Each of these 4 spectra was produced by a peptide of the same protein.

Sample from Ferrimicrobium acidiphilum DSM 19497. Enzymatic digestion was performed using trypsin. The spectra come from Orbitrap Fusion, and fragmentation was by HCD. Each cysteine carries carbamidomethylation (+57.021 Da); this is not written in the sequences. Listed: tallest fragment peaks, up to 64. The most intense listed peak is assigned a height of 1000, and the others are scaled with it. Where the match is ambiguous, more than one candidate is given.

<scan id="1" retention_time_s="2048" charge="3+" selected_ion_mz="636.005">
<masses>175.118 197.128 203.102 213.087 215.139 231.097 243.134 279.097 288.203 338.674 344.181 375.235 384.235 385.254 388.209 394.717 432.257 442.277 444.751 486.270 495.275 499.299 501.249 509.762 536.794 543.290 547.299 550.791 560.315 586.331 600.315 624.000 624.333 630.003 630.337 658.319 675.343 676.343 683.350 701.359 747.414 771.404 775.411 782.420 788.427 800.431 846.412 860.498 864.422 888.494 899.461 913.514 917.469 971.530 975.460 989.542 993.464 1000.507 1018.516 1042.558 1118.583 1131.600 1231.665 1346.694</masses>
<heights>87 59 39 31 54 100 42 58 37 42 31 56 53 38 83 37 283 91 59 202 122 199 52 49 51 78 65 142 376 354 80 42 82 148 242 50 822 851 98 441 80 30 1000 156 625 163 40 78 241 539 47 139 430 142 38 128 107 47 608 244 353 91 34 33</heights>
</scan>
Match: RQVYEVLTELDQGSLR
Confidence: 99%
Other possibilities: none
Labelled peaks: y1 (175.118); y2 (288.203); y3 (375.235); y4 (432.257); y5 (560.315); y6 (675.343); y7 (788.427); y7²⁺ (394.717); y8 (917.469); y9 (1018.516); y9²⁺ (509.762); y10 (1131.600); b3 (384.235); b4 (547.299); b5 (676.343); b5²⁺ (338.674); b6 (775.411); b6²⁺ (388.209); b7 (888.494); b7²⁺ (444.751); b8 (989.542); b8²⁺ (495.275); b9 (1118.583); b10 (1231.665); b11 (1346.694); y5-NH3 (543.290); y7-NH3 (771.404); y8-H2O (899.461); y9-H2O (1000.507); y9-NH3²⁺ (501.249); b8-H2O (971.530); b8-H2O²⁺ (486.270); b9-H2O²⁺ (550.791); a6 (747.414); a7 (860.498); p-H2O³⁺ (630.003); internal-LT-H2O (197.128); internal-TE-CO (203.102); internal-TE-H2O (213.087); internal-LT (215.139); internal-TE (231.097); internal-EL (243.134); internal-LTE (344.181); p-H2O³⁺ M+1 (630.337)
Probably co-isolated: TYVHVTVLEYDSGGPLR/3 at m/z 635.99, with y3 (385.254); y4 (442.277); y5 (499.299); y6 (586.331); b5 (600.315); b6 (701.359); b7 (800.431); y8 (864.422); b8 (913.514); y9 (993.464); b9 (1042.558)

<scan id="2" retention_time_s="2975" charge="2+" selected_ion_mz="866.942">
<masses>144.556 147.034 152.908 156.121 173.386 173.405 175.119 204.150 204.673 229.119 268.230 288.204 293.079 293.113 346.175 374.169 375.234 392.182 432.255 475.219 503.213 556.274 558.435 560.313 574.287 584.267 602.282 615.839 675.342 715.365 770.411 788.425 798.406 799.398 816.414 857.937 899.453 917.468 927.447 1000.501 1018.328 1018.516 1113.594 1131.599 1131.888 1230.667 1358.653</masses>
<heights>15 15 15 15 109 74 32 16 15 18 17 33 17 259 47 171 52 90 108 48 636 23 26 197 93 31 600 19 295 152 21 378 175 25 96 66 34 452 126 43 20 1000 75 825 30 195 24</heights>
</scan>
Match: [Gln->pyro-Glu]-QVYEVLTELDQGSLR
Confidence: 99%
Other possibilities: none
Labelled peaks: y1 (175.119); y2 (288.204); y3 (375.234); y4 (432.255); y5 (560.313); y6 (675.342); y7 (788.425); y8 (917.468); y9 (1018.516); y10 (1131.599); y11 (1230.667); y11²⁺ (615.839); b3 (374.169); b4 (503.213); b5 (602.282); b6 (715.365); b7 (816.414); b12 (1358.653); y7-H2O (770.411); y8-H2O (899.453); y9-H2O (1000.501); y10-H2O (1113.594); b5-H2O (584.267); b7-H2O (798.406); b8-H2O (927.447); a3 (346.175); a4 (475.219); a5 (574.287); p-H2O²⁺ (857.937); internal-EV (229.119); internal-YE (293.113); internal-VYE (392.182)

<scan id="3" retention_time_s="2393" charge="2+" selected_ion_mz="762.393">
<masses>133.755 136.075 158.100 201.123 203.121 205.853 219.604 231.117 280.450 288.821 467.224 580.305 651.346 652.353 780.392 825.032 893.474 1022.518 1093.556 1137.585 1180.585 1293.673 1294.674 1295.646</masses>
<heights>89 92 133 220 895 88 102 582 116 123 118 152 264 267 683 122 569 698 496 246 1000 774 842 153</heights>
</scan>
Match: MVLSAEIEALYER
Confidence: 99%
Other possibilities: none
Labelled peaks: y3 (467.224); y4 (580.305); y5 (651.346); y6 (780.392); y7 (893.474); y8 (1022.518); y9 (1093.556); y10 (1180.585); y11 (1293.673); b2 (231.117); a2 (203.121); internal-LS (201.123); imm Y (136.075); y11 M+1 (1294.674)

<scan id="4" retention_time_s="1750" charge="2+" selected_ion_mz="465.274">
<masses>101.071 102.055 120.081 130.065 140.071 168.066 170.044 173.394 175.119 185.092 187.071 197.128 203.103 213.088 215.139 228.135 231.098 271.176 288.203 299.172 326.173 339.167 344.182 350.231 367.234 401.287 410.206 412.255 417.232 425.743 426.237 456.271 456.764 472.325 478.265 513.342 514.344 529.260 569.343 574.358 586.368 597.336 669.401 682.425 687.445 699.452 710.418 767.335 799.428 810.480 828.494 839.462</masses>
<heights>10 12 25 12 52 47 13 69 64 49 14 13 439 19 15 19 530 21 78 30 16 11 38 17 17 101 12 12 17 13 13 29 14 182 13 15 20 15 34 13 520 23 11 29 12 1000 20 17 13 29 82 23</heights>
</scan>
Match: TELNAILR
Confidence: 99%
Other possibilities: none
Labelled peaks: y1 (175.119); y2 (288.203); y3 (401.287); y4 (472.325); y5 (586.368); y6 (699.452); y6²⁺ (350.231); y7 (828.494); b2 (231.098); b3 (344.182); b5 (529.260); y2-NH3 (271.176); y5-NH3 (569.343); y6-NH3 (682.425); y7-H2O (810.480); b2-H2O (213.088); b3-H2O (326.173); a2 (203.103); p-H2O²⁺ (456.271); p-NH3²⁺ (456.764); internal-LN (228.135); internal-LNA (299.172); internal-LNAI (412.255); imm E (102.055)

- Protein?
  2,3,4,5-tetrahydropyridine-2,6-dicarboxylate N-succinyltransferase (dapD, A0A0D8FWR3).

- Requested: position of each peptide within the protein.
  MVLSAEIEALYER (1-13), RQVYEVLTELDQGSLR (26-41), QVYEVLTELDQGSLR (27-41), TELNAILR (261-268).

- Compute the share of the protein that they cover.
  The peptides cover 37 of the 274 residues, i.e. 14%.